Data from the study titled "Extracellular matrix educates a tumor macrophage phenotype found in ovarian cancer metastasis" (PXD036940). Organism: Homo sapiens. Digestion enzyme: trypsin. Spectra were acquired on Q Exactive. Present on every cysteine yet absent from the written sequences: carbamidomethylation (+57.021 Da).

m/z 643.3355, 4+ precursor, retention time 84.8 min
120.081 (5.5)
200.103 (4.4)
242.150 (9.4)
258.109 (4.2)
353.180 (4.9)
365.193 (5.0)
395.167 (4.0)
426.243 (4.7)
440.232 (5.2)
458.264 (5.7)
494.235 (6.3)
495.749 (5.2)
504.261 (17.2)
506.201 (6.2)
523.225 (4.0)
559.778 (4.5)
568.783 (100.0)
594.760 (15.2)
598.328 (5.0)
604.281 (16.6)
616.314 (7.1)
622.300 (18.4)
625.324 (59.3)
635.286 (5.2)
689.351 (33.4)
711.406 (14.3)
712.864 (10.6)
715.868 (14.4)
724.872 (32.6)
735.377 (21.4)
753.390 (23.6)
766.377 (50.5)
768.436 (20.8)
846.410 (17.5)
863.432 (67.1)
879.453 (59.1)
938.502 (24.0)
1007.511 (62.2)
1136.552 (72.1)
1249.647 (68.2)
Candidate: KLHEEEIQELQAQIQEQHVQI
Assignment confidence: 0.90
Theoretical neutral mass: 2569.3136 Da | Precursor error: -0.3 ppm | Explained intensity: 81% | Bonds covered: 8 of 20 | Peptide ends: one end was not made by the enzyme | Order not fixed by the main ion series: K1-E6, Q13-Q15, E16-I21
Matched peaks: 200.103 -> int. QA, 242.150 -> y(2)-H2O, 258.109 -> int. QE, 365.193 -> int. QHV, 395.167 -> int. EQH, 440.232 -> b(7) 2+, 494.235 -> int. EQHV, 495.749 -> b(8)-NH3 2+, 504.261 -> b(8) 2+, 523.225 -> int. QEQH, 559.778 -> b(9)-H2O 2+, 568.783 -> b(9) 2+, 616.314 -> b(10)-H2O 2+, 625.324 -> b(10) 2+, 689.351 -> b(11) 2+, 715.868 -> b(12)-H2O 2+, 724.872 -> b(12) 2+, 735.377 -> y(6)-H2O, 753.390 -> y(6), 766.377 -> b(6), 863.432 -> y(7)-H2O, 879.453 -> b(7), 1007.511 -> b(8), 1136.552 -> b(9), 1249.647 -> b(10)